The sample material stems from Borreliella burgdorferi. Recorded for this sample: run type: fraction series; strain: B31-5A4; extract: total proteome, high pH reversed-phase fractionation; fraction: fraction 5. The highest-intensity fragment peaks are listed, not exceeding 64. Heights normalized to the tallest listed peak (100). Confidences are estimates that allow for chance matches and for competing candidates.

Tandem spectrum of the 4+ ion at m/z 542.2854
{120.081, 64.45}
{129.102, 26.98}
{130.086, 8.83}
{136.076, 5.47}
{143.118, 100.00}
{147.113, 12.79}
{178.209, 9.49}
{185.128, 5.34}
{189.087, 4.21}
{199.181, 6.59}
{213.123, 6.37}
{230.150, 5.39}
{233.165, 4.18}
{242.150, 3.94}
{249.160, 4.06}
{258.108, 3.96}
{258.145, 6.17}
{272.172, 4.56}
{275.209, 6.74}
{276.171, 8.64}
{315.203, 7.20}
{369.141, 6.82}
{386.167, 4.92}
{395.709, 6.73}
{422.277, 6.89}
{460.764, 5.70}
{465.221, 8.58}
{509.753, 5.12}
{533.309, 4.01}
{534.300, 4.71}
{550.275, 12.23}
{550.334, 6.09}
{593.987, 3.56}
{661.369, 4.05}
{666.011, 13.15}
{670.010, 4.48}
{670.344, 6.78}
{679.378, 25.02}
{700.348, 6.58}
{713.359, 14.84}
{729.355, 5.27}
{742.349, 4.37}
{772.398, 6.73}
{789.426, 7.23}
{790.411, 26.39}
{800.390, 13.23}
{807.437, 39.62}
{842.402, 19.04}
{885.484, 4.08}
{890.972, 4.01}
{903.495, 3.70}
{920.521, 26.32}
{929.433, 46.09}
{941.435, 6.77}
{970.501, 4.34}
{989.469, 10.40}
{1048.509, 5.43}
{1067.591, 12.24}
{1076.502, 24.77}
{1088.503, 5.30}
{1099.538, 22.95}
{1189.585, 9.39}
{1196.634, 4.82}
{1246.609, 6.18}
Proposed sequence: no reliable match
Neutral mass: 2165.112 Da